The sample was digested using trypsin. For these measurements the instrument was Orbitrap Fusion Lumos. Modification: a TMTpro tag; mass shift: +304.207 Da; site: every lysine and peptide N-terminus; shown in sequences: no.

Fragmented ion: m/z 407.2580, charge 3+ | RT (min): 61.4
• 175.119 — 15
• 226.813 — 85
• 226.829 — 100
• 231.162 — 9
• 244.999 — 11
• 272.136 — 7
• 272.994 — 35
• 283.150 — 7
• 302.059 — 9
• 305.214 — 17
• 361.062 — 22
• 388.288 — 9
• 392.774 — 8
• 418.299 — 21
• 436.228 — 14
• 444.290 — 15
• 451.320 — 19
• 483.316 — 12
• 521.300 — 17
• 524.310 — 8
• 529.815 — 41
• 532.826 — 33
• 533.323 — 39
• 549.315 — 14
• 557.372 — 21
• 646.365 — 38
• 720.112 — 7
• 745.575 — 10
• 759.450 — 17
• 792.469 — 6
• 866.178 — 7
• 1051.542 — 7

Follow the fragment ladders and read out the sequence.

Since the precursor at m/z 407.2580 has charge 3+, its neutral mass is 1218.752 Da.

In the y series, reading runs from the C-terminus and begins at water plus a proton (19.018):
y1 175.119: +156.101 = R
y3 436.228: +261.109 = a gap that fits F + N (order open)
y4 549.315: +113.087 = L/I
y5 646.365: +97.050 = P
y6 759.450: +113.085 = L/I
From the last y ion up to MH+: 460.31 = R with the terminal +304.21

These singly charged ions give only part of the sequence: RLPL[gap 261.109]R. Each L may be isoleucine.

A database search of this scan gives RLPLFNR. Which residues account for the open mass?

261.109 Da is FN, whose residues add up to 261.111.
The whole peptide comes to 1218.752 Da, against 1218.752 measured.

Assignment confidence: 0.99
Explained peaks: y1 at 175.119, y3 at 436.228, y4 at 549.315, y5 at 646.365, y6 at 759.450, b1^2+ at 231.162, b4^2+ at 392.774, y2-17 at 272.136, b2-17 at 557.372, intact tag at 305.214